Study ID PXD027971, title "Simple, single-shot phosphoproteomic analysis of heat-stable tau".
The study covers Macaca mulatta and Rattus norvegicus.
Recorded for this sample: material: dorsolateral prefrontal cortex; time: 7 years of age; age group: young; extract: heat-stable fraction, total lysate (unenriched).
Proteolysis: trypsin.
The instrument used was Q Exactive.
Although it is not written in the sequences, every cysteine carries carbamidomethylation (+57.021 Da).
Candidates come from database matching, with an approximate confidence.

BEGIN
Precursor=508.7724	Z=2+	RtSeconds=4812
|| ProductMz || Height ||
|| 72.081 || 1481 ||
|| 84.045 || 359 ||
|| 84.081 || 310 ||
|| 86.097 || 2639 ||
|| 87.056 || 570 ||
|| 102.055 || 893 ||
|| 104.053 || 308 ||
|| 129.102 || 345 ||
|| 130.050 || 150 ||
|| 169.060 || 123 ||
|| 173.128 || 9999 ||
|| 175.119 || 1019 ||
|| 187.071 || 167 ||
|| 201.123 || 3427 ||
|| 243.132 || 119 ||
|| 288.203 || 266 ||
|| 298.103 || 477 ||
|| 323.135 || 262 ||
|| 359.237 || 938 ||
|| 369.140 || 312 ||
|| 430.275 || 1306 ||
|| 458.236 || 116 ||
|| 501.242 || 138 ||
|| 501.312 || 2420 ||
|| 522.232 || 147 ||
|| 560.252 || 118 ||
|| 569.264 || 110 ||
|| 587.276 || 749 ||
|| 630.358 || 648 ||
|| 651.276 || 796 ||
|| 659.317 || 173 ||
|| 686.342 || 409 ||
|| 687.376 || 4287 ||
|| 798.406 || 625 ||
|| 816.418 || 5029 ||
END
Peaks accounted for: Imm-E-H2O 84.045, Imm-L/I 86.097, Imm-E 102.055, int(EG-H2O) 169.060, a2 173.128, y1 175.119, int(EG) 187.071, b2 201.123, int(LE) 243.132, y2 288.203, y3 359.237, y4 430.275, y5 501.312, y6 630.358, y7 687.376, y8-H2O 798.406, y8 816.418
Call: SLEGEAAALR
Match confidence: 99%
Next best: none
PTMs: none; Molecular formula: C42H73N13O16; Monoisotopic mass: 1015.5298 Da; Error: +0.4 ppm; Intensity explained: 83%; Bonds covered: 8 of 9; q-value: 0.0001